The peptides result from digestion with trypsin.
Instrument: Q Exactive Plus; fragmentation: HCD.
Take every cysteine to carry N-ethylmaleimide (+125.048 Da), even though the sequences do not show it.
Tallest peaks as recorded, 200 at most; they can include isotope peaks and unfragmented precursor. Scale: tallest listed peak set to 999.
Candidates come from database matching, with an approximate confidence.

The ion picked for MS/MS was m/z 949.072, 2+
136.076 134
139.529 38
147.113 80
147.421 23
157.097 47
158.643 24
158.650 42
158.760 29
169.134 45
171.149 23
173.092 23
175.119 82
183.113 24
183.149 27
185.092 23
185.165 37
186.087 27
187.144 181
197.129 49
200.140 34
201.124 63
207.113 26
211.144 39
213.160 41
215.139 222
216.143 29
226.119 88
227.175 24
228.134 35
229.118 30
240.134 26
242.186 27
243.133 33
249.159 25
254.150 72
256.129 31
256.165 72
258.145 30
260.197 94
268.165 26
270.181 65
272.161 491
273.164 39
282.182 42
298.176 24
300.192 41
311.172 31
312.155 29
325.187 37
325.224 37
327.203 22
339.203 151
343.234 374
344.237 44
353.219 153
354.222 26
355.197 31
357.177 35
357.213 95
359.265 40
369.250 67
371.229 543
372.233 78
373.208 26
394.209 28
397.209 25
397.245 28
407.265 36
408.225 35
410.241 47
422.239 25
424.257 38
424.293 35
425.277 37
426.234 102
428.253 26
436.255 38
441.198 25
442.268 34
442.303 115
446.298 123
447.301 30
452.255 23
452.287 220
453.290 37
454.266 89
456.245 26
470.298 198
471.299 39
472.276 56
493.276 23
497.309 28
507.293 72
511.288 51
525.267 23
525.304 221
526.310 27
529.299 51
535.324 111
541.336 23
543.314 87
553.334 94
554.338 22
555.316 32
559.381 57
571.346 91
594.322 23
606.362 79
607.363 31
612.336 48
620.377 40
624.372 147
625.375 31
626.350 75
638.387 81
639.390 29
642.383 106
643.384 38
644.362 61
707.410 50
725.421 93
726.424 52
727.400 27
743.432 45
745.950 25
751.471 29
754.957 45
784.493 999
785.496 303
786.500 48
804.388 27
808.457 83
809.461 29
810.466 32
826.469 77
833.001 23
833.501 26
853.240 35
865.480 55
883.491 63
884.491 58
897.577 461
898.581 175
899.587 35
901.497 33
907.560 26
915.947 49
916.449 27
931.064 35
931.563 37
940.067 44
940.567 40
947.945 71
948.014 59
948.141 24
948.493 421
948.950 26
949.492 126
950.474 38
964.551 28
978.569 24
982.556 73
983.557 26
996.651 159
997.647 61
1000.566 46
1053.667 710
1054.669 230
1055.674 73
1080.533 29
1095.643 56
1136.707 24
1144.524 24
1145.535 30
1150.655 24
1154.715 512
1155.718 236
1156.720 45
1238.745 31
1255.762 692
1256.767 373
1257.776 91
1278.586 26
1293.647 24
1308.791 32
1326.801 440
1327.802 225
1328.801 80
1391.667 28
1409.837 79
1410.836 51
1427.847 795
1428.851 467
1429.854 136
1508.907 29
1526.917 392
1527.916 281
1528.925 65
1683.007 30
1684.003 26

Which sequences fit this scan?
TLGVVTATTGVLPQLSVIK 99%

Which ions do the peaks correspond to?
[(784.493, "y7"), (1427.847, "y14"), (1053.667, "y10"), (1255.762, "y12"), (371.229, "b4"), (1154.715, "y11"), (272.161, "b3"), (1428.851, "y14 13C"), (897.577, "y8"), (1326.801, "y13"), (1526.917, "y15"), (343.234, "a4"), (1256.767, "y12 13C"), (785.496, "y7 13C"), (1527.916, "y15 13C"), (1155.718, "y11 13C"), (1054.669, "y10 13C"), (1327.802, "y13 13C"), (215.139, "b2"), (525.304, "int PQLSV"), (452.287, "b5-H2O"), (470.298, "b5"), (187.144, "a2"), (898.581, "y8 13C"), (996.651, "y9"), (353.219, "b4-H2O"), (339.203, "int LPQ"), (624.372, "b7-H2O"), (1429.854, "y14 13C2"), (446.298, "y4"), (442.303, "a5"), (642.383, "b7"), (426.234, "int PQLS"), (357.213, "int GVVT"), (553.334, "b6-H2O"), (260.197, "y2"), (725.421, "b8-H2O"), (1257.776, "y12 13C2"), (571.346, "b6"), (226.119, "int PQ"), (638.387, "int PQLSVI"), (147.113, "y1"), (1328.801, "y13 13C2"), (1409.837, "y14-H2O"), (372.233, "b4 13C"), (826.469, "b9-H2O"), (1055.674, "y10 13C2"), (982.556, "b11-H2O"), (254.150, "b3-H2O"), (256.165, "int GVV"), (369.250, "int LGVV"), (270.181, "int LGV"), (1528.925, "y15 13C2"), (201.124, "int VT"), (883.491, "b10-H2O"), (997.647, "y9 13C"), (884.491, "b10-H2O 13C"), (559.381, "y5"), (1095.643, "b12-H2O"), (726.424, "b8-H2O 13C"), (1410.836, "y14-H2O 13C"), (197.129, "b2-H2O"), (786.500, "y7 13C2"), (157.097, "int GV"), (1000.566, "b11"), (754.957, "y15-H2O++"), (1156.720, "y11 13C2"), (743.432, "b8"), (344.237, "a4 13C"), (940.067, "parent-H2O++"), (282.182, "int VVT-H2O"), (300.192, "int VVT"), (213.160, "int VL"), (359.265, "y3"), (940.567, "parent-H2O++ 13C"), (273.164, "b3 13C"), (211.144, "int LP"), (471.299, "b5 13C"), (643.384, "b7 13C"), (453.290, "b5-H2O 13C"), (185.165, "int VL-CO"), (899.587, "y8 13C2"), (901.497, "b10"), (1308.791, "y13-H2O"), (625.375, "b7-H2O 13C"), (1238.745, "y12-NH3"), (258.145, "int TGV"), (447.301, "y4 13C"), (1683.007, "y17"), (639.390, "int PQLSVI 13C"), (216.143, "b2 13C"), (1508.907, "y15-H2O"), (242.186, "y2-H2O"), (526.310, "int PQLSV 13C"), (183.149, "int LP-CO"), (1684.003, "y17 13C"), (983.557, "b11-H2O 13C"), (373.208, "int VTAT"), (240.134, "int TGV-H2O"), (833.501, "y17-NH3++"), (354.222, "b4-H2O 13C"), (428.253, "int QLSV"), (1136.707, "y11-H2O"), (183.113, "int VT-H2O"), (173.092, "int TA"), (833.001, "y17-H2O++"), (554.338, "b6-H2O 13C")]

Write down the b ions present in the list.
b2, b3, b4, b5, b6, b7, b8, b10 and b11.

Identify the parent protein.
DNA replication licensing factor Mcm2 (Mcm2, P49735), residues 293 to 311.